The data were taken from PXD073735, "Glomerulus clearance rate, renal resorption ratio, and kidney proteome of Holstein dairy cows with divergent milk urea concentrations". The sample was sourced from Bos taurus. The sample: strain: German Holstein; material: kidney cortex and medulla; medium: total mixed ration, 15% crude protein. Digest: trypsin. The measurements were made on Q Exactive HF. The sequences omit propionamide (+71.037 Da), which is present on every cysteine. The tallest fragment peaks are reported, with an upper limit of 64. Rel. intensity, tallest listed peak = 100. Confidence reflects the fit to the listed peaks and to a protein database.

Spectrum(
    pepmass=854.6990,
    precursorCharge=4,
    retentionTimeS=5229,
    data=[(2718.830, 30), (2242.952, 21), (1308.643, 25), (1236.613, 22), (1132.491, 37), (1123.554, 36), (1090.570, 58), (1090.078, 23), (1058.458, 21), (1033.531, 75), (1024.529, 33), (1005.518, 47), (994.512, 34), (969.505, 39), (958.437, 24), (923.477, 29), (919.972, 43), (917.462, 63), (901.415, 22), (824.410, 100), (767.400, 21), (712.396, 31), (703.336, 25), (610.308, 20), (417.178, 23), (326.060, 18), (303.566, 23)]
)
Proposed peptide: not identified
Measured neutral mass: 3414.767 Da